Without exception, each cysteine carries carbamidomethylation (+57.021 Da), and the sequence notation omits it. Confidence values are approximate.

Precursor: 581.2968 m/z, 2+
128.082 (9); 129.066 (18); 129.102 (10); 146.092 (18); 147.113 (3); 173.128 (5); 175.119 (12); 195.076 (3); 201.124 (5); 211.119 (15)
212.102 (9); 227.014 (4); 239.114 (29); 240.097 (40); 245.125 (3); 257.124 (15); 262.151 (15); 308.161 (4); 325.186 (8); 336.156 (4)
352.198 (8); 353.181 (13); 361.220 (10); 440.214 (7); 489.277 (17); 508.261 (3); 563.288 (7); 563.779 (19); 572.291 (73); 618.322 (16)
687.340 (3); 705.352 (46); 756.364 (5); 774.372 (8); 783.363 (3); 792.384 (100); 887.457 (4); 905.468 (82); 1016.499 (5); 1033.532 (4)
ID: QQLSSEQVSR
Match probability: 0.99
Error: +0.4 ppm | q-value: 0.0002 | Protein: RNA-binding protein 28 (RBM28, Q9NW13) | Location: 709-718 | Organism: Homo sapiens | Precursor neutral mass: 1160.579 Da | Order not shown by the fragments: none
Fragment ions: 175.119 is y1 | 262.151 is y2 | 361.220 is y3 | 489.277 is y4 | 618.322 is y5 | 705.352 is y6 | 353.181 is y6++ | 792.384 is y7 | 905.468 is y8 | 1033.532 is y9 | 257.124 is b2 | 245.125 is y2-NH3 | 687.340 is y6-H2O | 774.372 is y7-H2O | 887.457 is y8-H2O | 1016.499 is y9-NH3 | 508.261 is y9-H2O++ | 239.114 is b2-H2O | 240.097 is b2-NH3 | 352.198 is b3-H2O | 440.214 is b4-NH3 | 783.363 is b7-H2O | 572.291 is precursor-H2O++ | 173.128 is int(LS-CO) | 201.124 is int(LS)

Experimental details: The material is from Homo sapiens. Proteins were digested with trypsin. Acquisition details: instrument Orbitrap Exploris 480, fragmentation HCD.